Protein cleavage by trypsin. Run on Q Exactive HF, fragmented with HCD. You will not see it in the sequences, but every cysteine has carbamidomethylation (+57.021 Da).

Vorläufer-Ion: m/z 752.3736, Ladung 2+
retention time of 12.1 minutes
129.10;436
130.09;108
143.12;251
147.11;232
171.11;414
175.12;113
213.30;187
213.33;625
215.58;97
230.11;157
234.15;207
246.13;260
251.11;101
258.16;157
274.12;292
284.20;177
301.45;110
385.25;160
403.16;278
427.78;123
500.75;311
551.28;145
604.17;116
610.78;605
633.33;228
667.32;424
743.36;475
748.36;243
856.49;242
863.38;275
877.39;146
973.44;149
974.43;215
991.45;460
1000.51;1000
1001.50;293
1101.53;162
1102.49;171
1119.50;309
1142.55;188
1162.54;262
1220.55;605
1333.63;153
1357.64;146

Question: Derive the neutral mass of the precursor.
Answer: Applying (m/z − 1.00728) × 2 yields 1502.733 Da.

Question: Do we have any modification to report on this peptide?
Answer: No, nothing to report.

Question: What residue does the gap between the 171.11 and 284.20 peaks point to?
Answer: The step is 113.09; leucine or isoleucine (L/I) has residue mass 113.08 and matches it.

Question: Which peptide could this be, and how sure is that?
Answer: GLLTQQDDRDQSK [99%]

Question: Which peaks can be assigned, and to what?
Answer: y1-18 at 129.10, y1-17 at 130.09, a2 at 143.12, y1 at 147.11, b2 at 171.11, int. TQ at 230.11, y2 at 234.15, b3 at 284.20, b4 at 385.25, y10^2 at 610.78, y5 at 633.33, y11^2 at 667.32, precursor-18^2 at 743.36, y6 at 748.36, y7 at 863.38, y8-18 at 973.44, y8-17 at 974.43, y8 at 991.45, y9-17 at 1102.49, y9 at 1119.50, b10 at 1142.55, y10 at 1220.55, y11 at 1333.63, b12 at 1357.64